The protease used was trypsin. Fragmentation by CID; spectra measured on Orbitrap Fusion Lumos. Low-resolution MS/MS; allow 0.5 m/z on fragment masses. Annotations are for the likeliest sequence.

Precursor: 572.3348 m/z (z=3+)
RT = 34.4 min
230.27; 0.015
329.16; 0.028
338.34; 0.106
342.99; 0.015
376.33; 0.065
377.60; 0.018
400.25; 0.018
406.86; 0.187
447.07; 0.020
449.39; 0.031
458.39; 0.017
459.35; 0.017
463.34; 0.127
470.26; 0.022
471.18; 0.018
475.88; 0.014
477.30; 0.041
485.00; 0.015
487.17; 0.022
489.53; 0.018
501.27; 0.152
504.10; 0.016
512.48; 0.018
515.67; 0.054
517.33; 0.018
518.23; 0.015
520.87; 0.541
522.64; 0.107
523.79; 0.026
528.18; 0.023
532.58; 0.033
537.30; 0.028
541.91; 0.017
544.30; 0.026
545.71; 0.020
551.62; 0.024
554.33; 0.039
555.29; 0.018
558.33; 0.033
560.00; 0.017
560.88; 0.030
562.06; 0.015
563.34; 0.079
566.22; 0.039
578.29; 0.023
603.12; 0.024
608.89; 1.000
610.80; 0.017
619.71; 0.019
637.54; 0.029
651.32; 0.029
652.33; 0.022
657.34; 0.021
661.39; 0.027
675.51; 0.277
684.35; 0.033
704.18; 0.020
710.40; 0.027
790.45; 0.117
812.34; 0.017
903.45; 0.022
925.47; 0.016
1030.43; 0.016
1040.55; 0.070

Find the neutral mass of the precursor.
(m/z − 1.00728) × 3 = 1713.983 Da.

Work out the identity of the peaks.
376.33 → y1 +K(tmt)
477.30 → y2 +T
578.29 → y3 +T
675.51 → y4 +P
338.34 → y4^2
790.45 → y5 +D
903.45 → y6 +I
537.30 → b3 +(tmt)-AHV
684.35 → b4 +F
406.86 → b5^2 +Q
463.34 → b6^2 +I
1040.55 → b7 +D
520.87 → b7^2
657.34 → y4-H2O
661.39 → b10-H2O^2

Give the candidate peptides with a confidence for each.
- (tmt)-AHVFQIDPTTK(tmt) (very high, 99%)

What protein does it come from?
Homer protein homolog 3 (Homer3, Q99JP6), residues 14 to 24.

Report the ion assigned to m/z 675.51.
The peak at m/z 675.51 is the ion y4, which here means the last 4 residues (PTTK), charge 1+.

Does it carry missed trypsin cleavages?
There are none.